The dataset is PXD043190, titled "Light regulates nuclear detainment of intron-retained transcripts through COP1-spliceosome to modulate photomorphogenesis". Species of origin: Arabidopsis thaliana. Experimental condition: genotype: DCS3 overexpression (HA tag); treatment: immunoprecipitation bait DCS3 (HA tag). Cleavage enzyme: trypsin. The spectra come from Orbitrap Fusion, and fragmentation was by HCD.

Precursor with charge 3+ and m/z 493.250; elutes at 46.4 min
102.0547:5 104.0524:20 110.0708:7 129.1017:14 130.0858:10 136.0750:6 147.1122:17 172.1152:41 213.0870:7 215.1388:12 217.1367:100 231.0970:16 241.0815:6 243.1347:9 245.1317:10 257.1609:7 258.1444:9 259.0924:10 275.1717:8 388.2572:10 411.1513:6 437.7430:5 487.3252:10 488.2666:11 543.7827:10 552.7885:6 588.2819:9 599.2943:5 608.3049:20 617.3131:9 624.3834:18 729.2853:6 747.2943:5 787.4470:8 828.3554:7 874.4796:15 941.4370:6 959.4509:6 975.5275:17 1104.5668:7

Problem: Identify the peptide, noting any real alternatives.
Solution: {"MIEETSYHVLQK": "confident, 99%"}

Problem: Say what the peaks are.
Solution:
- y1, 147.11
- y2, 275.17
- y3, 388.26
- y4, 487.33
- y5, 624.38
- y6, 787.45
- y7, 874.48
- y7 2+, 437.74
- y8, 975.53
- y8 2+, 488.27
- y9, 1104.57
- y9 2+, 552.79
- y10 2+, 617.31
- b2, 245.13
- y1-H2O, 129.10
- y1-NH3, 130.09
- y2-H2O, 257.16
- y2-NH3, 258.14
- y9-H2O 2+, 543.78
- y10-H2O 2+, 608.30
- a2, 217.14
- int ET-H2O, 213.09
- int IE-CO, 215.14
- int ET, 231.10
- int EE-H2O, 241.08
- int IE, 243.13
- int EE, 259.09
- E immonium, 102.05
- M immonium, 104.05
- H immonium, 110.07
- Y immonium, 136.08

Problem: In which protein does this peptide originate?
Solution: UPF0496 protein At3g28290 (At3g28290, P0DI78), residues 368 to 379 (other genes whose proteins hold it: 3).

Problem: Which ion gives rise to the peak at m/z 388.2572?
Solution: The annotation at m/z 388.2572 is y3, which stands for the last 3 residues (LQK), charge 1+.

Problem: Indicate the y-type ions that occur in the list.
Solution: y1, y2, y3, y4, y5, y6, y7, y8, y9 and y10.